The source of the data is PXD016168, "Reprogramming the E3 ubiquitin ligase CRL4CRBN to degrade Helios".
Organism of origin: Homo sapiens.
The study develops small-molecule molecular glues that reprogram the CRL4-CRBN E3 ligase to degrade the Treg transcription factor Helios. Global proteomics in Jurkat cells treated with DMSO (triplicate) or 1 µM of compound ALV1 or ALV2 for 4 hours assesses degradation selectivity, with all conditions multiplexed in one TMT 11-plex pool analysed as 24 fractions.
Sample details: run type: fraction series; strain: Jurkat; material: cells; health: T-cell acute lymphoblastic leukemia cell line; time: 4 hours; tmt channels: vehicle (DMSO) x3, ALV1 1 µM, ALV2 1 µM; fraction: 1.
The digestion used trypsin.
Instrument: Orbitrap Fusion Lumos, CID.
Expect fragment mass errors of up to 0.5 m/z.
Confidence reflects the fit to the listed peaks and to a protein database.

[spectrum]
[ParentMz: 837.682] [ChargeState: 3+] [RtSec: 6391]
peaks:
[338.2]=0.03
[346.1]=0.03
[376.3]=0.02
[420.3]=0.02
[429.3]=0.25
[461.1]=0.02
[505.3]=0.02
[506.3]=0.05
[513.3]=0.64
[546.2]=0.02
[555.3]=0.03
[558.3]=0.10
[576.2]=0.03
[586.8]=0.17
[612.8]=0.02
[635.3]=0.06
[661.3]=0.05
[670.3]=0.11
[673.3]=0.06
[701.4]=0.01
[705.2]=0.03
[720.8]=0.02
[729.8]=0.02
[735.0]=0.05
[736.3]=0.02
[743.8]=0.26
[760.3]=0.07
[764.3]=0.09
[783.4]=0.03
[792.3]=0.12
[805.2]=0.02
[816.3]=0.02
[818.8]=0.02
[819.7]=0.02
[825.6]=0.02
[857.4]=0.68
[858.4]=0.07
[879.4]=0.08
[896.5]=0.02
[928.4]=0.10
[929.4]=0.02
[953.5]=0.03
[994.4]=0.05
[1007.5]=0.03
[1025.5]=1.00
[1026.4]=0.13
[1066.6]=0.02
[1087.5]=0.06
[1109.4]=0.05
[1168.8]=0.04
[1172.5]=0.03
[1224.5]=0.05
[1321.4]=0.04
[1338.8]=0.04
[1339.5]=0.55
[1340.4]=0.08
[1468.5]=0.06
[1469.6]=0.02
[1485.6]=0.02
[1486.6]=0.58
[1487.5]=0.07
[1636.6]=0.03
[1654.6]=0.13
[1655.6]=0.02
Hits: {"[TMT6plex]-FEEEDDDDDFPAPSDGYYR": 0.99}
Modified residues: a TMT 6/10/11-plex tag on the N-terminus | Elemental formula: C107[13C]4H148N23[15N]O43 | Share of listed intensity explained: 91% | Bond coverage: 15 of 18 | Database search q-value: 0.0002 | From protein: Synaptic vesicle glycoprotein 2A (SV2A, Q7L0J3) | Protein positions: 49-67 | Neutral mass: 2510.024 Da | Order taken from the database: F1-E2, G16-Y17, Y18-R19
What each peak is: y2 (338.2); y4 (558.3); y5 (673.3); y6 (760.3); y7 (857.4); y7 2+ (429.3); y8 (928.4); y9 (1025.5); y9 2+ (513.3); y10 (1172.5); y10 2+ (586.8); b2 (506.3); b3 (635.3); b4 (764.3); b5 (879.4); b6 (994.4); b7 (1109.4); b8 (1224.5); b9 (1339.5); b9 2+ (670.3); b10 (1486.6); b10 2+ (743.8); b11 2+ (792.3); b12 (1654.6); b17 2+ (1087.5); y9-H2O (1007.5); b9-H2O (1321.4); b9-H2O 2+ (661.3); b10-H2O (1468.5); b11-H2O 2+ (783.4); b12-H2O (1636.6); b12-H2O 2+ (818.8); y7 isotope (858.4); y8 isotope (929.4); y9 isotope (1026.4); b9 isotope (1340.4); b10-H2O isotope (1469.6); b10 isotope (1487.5); b12 isotope (1655.6)